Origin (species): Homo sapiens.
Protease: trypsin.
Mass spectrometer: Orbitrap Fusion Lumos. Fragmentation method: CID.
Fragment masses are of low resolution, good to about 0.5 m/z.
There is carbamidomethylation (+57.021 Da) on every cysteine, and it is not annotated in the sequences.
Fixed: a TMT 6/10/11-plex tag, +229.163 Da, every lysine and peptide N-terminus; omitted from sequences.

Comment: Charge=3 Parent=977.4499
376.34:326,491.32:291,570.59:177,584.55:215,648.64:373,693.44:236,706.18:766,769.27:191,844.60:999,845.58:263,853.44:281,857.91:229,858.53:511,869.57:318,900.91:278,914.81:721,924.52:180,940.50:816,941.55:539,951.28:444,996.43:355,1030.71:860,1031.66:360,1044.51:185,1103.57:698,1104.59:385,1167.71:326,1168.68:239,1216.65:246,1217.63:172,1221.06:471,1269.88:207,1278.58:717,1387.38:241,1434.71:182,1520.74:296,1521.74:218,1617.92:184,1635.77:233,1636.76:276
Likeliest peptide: VNCIQWHQDSGCLYSCSDDK
How sure: confident
Could also be: none
Chemical formula: C117[13C]8H190N32[15N]2O41S3
Calculated mass: 2929.3199 Da
Precursor error: +2.7 ppm
Cleavages seen: 12 of 19
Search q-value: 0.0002
Source protein: WD repeat-containing protein 43 (WDR43, Q15061)
Residues whose order the peaks leave open: V1-Q5, S10-C12, S17-D18
Ions assigned:
y1: 376.34
y2: 491.32
b7^2: 584.55
b8^2: 648.64
y4: 693.44
b9^2: 706.18
b11-H2O^2 or b11-NH3^2: 769.27
b5: 844.60
b5 isotope: 845.58
y5: 853.44
b12^2: 857.91
b13^2: 914.81
y6: 940.50
y6 isotope: 941.55
y14^2: 951.28
b14^2: 996.43
b6: 1030.71
b6 isotope: 1031.66
y7: 1103.57
y7 isotope: 1104.59
b7: 1167.71
b7 isotope: 1168.68
y8: 1216.65
y8 isotope: 1217.63
y11: 1520.74
y11 isotope: 1521.74
y12: 1635.77
y12 isotope: 1636.76